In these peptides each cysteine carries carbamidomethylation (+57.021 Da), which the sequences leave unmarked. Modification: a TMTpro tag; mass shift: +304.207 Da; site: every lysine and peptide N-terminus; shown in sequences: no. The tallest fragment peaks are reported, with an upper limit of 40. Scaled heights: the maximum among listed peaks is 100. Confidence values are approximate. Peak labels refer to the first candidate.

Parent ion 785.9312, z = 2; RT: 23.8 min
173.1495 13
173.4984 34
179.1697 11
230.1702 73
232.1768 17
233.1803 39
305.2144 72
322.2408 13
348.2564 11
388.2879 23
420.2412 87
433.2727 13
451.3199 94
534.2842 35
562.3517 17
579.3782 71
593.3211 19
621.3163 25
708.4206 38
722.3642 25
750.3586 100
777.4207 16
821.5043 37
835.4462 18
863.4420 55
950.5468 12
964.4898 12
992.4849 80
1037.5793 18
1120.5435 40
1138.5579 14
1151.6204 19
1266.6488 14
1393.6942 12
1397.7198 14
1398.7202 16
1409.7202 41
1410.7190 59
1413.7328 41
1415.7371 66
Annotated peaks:
y1 +K 451.3199
y2 +Q 579.3782
y3 +E 708.4206
y4 +L 821.5043
y5 +E 950.5468
y6 +S 1037.5793
y7 +N 1151.6204
b1 +D 420.2412
b2 +N 534.2842
b3 +S 621.3163
b4 +E 750.3586
b5 +L 863.4420
b6 +E 992.4849
b7 +Q 1120.5435
y2-NH3 562.3517
a3 593.3211
a4 722.3642
a5 835.4462
a6 964.4898
precursor-NH3++ 777.4207
intact tag 305.2144
Top candidate: DNSELEQK
ID confidence: very strong
Next best: none found
PTMs: only the fixed ones; From protein: DNA repair protein RAD50 (Rad50, Q9JIL8); Residues: 285-292; Species: Rattus norvegicus; Order not shown by the fragments: none

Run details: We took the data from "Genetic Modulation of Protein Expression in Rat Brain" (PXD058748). The origin of the sample is Rattus norvegicus. Sample conditions: material: whole brain. The protein sample was treated with trypsin for digestion. Spectra from Orbitrap Fusion, fragmentation method HCD.